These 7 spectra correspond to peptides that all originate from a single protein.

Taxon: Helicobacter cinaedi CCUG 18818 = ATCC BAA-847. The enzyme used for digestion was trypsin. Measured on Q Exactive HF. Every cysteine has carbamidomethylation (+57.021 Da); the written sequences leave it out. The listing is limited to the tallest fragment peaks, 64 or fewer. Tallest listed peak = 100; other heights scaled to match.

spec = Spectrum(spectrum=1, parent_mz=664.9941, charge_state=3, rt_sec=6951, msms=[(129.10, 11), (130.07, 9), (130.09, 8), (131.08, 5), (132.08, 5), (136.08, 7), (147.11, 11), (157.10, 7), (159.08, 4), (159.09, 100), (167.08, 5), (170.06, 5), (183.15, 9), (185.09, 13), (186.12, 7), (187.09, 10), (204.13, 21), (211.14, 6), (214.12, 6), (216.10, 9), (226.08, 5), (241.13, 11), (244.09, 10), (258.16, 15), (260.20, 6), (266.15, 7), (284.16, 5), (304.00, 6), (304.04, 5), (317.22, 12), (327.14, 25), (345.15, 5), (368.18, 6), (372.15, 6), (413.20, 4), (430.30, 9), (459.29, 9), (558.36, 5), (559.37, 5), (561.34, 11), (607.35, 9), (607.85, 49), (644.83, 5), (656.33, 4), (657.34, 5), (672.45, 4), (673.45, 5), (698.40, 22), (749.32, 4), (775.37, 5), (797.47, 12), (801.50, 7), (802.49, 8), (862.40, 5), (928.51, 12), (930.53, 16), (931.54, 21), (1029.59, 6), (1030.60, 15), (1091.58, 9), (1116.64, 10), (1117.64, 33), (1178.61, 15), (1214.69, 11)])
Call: GTWVNEQSYMVHMLLGK (99%)
What each peak is: 147.11 is y1 +K | 204.13 is y2 +G | 317.22 is y3 +L | 430.30 is y4 +L | 561.34 is y5 +M | 698.40 is y6 +H | 797.47 is y7 +V | 928.51 is y8 +M | 1091.58 is y9 +Y | 1178.61 is y10 +S | 775.37 is y13++ +NEQ | 159.08 is b2 +GT | 345.15 is b3 +W | 129.10 is y1-H2O | 130.09 is y1-NH3 | 186.12 is y2-H2O | 644.83 is y11-H2O++ | 327.14 is b3-H2O | 131.08 is a2 | 214.12 is internal VN | 216.10 is internal QS | 226.08 is internal NE-H2O | 244.09 is internal NE | 368.18 is internal MVH | 372.15 is internal NEQ | 136.08 is imm. Y | 159.09 is imm. W

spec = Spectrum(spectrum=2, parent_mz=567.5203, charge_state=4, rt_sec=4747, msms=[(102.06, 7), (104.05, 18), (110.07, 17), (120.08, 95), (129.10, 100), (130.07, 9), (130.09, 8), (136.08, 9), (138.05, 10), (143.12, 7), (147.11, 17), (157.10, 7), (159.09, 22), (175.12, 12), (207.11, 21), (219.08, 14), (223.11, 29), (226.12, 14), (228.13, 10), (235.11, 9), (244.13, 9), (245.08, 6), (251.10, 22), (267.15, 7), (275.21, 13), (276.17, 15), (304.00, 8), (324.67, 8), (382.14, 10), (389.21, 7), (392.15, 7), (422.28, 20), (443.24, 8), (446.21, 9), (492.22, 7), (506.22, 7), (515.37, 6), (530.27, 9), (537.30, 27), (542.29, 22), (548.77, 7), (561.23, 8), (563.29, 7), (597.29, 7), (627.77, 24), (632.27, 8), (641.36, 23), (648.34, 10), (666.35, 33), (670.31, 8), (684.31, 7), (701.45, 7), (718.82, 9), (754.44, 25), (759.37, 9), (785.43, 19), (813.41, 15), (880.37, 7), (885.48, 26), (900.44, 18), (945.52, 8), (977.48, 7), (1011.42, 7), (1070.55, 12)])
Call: MDKADAAGNHWGISFEDFKK (99%)
What each peak is: 147.11 is y1 +K | 275.21 is y2 +K | 422.28 is y3 +F | 537.30 is y4 +D | 666.35 is y5 +E | 813.41 is y6 +F | 900.44 is y7 +S | 1070.55 is y9 +GI | 446.21 is b4 | 561.23 is b5 +D | 632.27 is b6 +A | 1011.42 is b10 | 506.22 is b10++ | 627.77 is b12++ +WG | 684.31 is b13++ +I | 129.10 is y1-H2O | 130.09 is y1-NH3 | 648.34 is y5-H2O | 324.67 is y5-H2O++ | 718.82 is b14-H2O++ | 219.08 is a2 | 207.11 is internal SF-CO | 235.11 is internal SF | 244.13 is internal DK | 245.08 is internal ED | 276.17 is internal FK | 392.15 is internal FED | 102.06 is imm. E | 104.05 is imm. M | 110.07 is imm. H | 120.08 is imm. F | 159.09 is imm. W

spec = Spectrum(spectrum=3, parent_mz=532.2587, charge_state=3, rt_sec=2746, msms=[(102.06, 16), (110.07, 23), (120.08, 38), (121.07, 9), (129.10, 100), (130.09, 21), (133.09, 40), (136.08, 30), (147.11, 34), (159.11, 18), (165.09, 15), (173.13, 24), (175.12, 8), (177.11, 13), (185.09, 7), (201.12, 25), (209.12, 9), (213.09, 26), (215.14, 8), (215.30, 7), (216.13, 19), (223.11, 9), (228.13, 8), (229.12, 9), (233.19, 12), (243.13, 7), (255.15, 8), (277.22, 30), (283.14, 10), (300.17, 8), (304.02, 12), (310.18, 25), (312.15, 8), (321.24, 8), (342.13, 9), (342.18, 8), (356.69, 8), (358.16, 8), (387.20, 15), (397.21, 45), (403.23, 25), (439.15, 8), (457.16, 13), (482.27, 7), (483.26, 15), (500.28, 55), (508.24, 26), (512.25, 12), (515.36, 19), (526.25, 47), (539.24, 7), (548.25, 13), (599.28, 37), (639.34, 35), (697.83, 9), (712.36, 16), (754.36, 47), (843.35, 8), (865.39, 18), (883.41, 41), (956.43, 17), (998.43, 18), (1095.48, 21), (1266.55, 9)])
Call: LSKGNPDEDIESYK (99%)
What each peak is: 147.11 is y1 +K | 310.18 is y2 +Y | 397.21 is y3 +S | 526.25 is y4 +E | 639.34 is y5 +I | 754.36 is y6 +D | 883.41 is y7 +E | 998.43 is y8 +D | 1095.48 is y9 +P | 548.25 is y9++ | 1266.55 is y11 +GN | 697.83 is y12++ +K | 201.12 is b2 +LS | 500.28 is b5 +KGN | 712.36 is b7 +PD | 356.69 is b7++ | 956.43 is b9 +ED | 129.10 is y1-H2O | 130.09 is y1-NH3 | 508.24 is y4-H2O | 865.39 is y7-H2O | 539.24 is y9-H2O++ | 482.27 is b5-H2O | 483.26 is b5-NH3 | 173.13 is a2 | 185.09 is internal PD-CO | 213.09 is internal PD | 215.14 is internal IE-CO | 216.13 is internal SK | 229.12 is internal DI | 243.13 is internal IE | 300.17 is internal KGN | 342.13 is internal PDE | 358.16 is internal EDI | 387.20 is internal SKGN | 457.16 is internal PDED | 102.06 is imm. E | 136.08 is imm. Y

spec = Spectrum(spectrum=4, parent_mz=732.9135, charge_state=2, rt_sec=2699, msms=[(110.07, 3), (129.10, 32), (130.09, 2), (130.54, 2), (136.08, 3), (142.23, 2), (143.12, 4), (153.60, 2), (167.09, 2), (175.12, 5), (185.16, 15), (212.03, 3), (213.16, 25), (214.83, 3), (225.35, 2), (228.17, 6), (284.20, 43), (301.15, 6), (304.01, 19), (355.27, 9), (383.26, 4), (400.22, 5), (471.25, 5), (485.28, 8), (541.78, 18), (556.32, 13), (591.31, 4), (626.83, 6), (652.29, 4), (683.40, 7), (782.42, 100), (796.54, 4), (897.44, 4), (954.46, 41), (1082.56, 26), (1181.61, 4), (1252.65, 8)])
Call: IVAVKGDPEAPVNR (99%)
What each peak is: 175.12 is y1 +R | 485.28 is y4 +PVN | 556.32 is y5 +A | 782.42 is y7 +PE | 897.44 is y8 +D | 954.46 is y9 +G | 1082.56 is y10 +K | 541.78 is y10++ | 1181.61 is y11 +V | 591.31 is y11++ | 1252.65 is y12 +A | 626.83 is y12++ | 213.16 is b2 +IV | 284.20 is b3 +A | 383.26 is b4 +V | 683.40 is b7 +KGD | 185.16 is a2 | 355.27 is a4 | 228.17 is internal VK | 301.15 is internal KGD | 400.22 is internal VKGD

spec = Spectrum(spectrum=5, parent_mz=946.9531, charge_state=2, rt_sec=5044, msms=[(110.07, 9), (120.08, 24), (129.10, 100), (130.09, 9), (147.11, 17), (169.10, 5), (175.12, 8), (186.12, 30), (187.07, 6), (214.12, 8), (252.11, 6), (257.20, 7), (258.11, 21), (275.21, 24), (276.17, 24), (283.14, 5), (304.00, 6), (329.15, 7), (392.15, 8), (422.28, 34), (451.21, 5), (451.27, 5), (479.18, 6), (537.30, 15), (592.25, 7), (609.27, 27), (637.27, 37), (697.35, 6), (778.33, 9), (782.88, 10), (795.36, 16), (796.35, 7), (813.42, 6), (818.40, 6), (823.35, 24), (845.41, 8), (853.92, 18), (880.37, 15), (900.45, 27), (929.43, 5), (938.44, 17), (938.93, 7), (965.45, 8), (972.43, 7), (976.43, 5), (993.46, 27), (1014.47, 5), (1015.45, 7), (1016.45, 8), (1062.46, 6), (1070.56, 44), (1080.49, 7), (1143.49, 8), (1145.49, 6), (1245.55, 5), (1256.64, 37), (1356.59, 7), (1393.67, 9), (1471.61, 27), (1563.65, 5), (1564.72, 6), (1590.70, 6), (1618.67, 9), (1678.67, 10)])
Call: ADAAGNHWGISFEDFKK (99%)
What each peak is: 147.11 is y1 +K | 275.21 is y2 +K | 422.28 is y3 +F | 537.30 is y4 +D | 813.42 is y6 +FE | 900.45 is y7 +S | 1070.56 is y9 +GI | 1256.64 is y10 +W | 1393.67 is y11 +H | 697.35 is y11++ | 782.88 is y13++ +GN | 818.40 is y14++ +A | 853.92 is y15++ +A | 187.07 is b2 +AD | 258.11 is b3 +A | 329.15 is b4 +A | 637.27 is b7 +GNH | 823.35 is b8 +W | 880.37 is b9 +G | 993.46 is b10 +I | 1080.49 is b11 +S | 1356.59 is b13 +FE | 1471.61 is b14 +D | 1618.67 is b15 +F | 129.10 is y1-H2O | 130.09 is y1-NH3 | 257.20 is y2-H2O | 845.41 is y15-NH3++ | 976.43 is b10-NH3 | 1062.46 is b11-H2O | 609.27 is a7 | 965.45 is a10 | 1590.70 is a15 | 938.44 is prec-NH3++ | 252.11 is internal NH | 276.17 is internal FK | 392.15 is internal FED | 479.18 is internal SFED | 110.07 is imm. H | 120.08 is imm. F

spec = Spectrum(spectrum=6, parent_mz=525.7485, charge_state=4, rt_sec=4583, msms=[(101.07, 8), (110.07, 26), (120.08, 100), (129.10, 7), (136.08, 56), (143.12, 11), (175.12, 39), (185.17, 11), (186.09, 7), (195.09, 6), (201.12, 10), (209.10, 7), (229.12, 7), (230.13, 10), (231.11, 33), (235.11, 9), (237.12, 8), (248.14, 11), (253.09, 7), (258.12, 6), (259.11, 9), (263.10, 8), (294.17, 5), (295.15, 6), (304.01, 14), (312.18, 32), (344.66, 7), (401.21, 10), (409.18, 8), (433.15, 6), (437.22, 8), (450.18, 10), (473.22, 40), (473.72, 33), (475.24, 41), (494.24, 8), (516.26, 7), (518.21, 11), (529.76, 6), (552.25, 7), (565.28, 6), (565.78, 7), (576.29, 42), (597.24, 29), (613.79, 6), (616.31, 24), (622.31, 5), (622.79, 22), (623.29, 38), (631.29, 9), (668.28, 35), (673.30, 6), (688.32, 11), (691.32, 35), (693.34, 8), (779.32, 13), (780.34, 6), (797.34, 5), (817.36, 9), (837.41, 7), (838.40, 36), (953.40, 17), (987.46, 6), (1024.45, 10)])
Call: QFGLGHAHDLADFDTYHR (99%)
What each peak is: 175.12 is y1 +R | 312.18 is y2 +H | 475.24 is y3 +Y | 576.29 is y4 +T | 691.32 is y5 +D | 231.11 is y5+++ | 838.40 is y6 +F | 953.40 is y7 +D | 1024.45 is y8 +A | 552.25 is y14+++ | 294.17 is y2-H2O | 295.15 is y2-NH3 | 673.30 is y5-H2O | 258.12 is b2-H2O | 259.11 is b2-NH3 | 622.31 is b6-H2O | 623.29 is b6-NH3 | 693.34 is b7-H2O | 473.22 is b9-H2O++ | 473.72 is b9-NH3++ | 529.76 is b10-H2O++ | 565.28 is b11-H2O++ | 565.78 is b11-NH3++ | 622.79 is b12-H2O++ | 101.07 is a1 | 248.14 is a2 | 195.09 is internal GH | 201.12 is internal DL-CO | 209.10 is internal HA | 229.12 is internal DL | 235.11 is internal DF-CO | 253.09 is internal HD | 263.10 is internal DF | 437.22 is internal AHDL | 110.07 is imm. H | 120.08 is imm. F | 136.08 is imm. Y
Probable co-eluting peptide: KMDLGAYQAFCDR (3+, m/z 525.57): 450.18 is y3 | 597.24 is y4 | 616.31 is b6 | 668.28 is y5

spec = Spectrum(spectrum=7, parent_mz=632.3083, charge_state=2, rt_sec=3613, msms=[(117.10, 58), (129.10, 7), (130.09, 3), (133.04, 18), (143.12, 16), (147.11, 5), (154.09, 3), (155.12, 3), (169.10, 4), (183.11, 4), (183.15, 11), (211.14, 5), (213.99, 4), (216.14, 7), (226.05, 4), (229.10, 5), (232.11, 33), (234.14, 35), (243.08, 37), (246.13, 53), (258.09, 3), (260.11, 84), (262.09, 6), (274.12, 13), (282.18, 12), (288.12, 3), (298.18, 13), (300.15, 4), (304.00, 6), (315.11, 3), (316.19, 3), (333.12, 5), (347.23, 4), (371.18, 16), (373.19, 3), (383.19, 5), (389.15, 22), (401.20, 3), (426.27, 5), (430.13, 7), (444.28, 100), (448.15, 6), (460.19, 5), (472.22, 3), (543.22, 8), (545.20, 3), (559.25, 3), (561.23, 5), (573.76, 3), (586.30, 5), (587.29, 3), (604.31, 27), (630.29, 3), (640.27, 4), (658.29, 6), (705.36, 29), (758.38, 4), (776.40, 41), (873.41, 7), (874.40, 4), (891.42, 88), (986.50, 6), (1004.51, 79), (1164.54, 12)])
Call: VCLDATCPISK (99%)
What each peak is: 147.11 is y1 +K | 234.14 is y2 +S | 347.23 is y3 +I | 444.28 is y4 +P | 604.31 is y5 +C | 705.36 is y6 +T | 776.40 is y7 +A | 891.42 is y8 +D | 1004.51 is y9 +L | 1164.54 is y10 +C | 260.11 is b2 +VC | 373.19 is b3 +L | 559.25 is b5 +DA | 129.10 is y1-H2O | 130.09 is y1-NH3 | 216.14 is y2-H2O | 426.27 is y4-H2O | 586.30 is y5-H2O | 587.29 is y5-NH3 | 758.38 is y7-H2O | 873.41 is y8-H2O | 874.40 is y8-NH3 | 986.50 is y9-H2O | 573.76 is y10-H2O++ | 232.11 is a2 | 183.15 is internal PI-CO | 211.14 is internal PI | 246.13 is internal CL-CO | 258.09 is internal CP | 262.09 is internal TC | 274.12 is internal CL | 288.12 is internal DAT | 298.18 is internal PIS | 300.15 is internal LDA | 315.11 is internal ATC-H2O | 333.12 is internal ATC | 371.18 is internal CPI | 389.15 is internal CLD | 401.20 is internal LDAT | 448.15 is internal DATC | 460.19 is internal CLDA | 472.22 is internal TCPI | 133.04 is imm. C(cam)

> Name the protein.
Nitrate reductase (napA, A0AAI8QH72).

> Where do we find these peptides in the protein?
IVAVKGDPEAPVNR (79-92), MDKADAAGNHWGISFEDFKK (365-384), ADAAGNHWGISFEDFKK (368-384), LSKGNPDEDIESYK (397-410), GTWVNEQSYMVHMLLGK (441-457), QFGLGHAHDLADFDTYHR (722-739), VCLDATCPISK (913-923).

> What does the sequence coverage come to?
That is 94 of 937 residues, so 10%.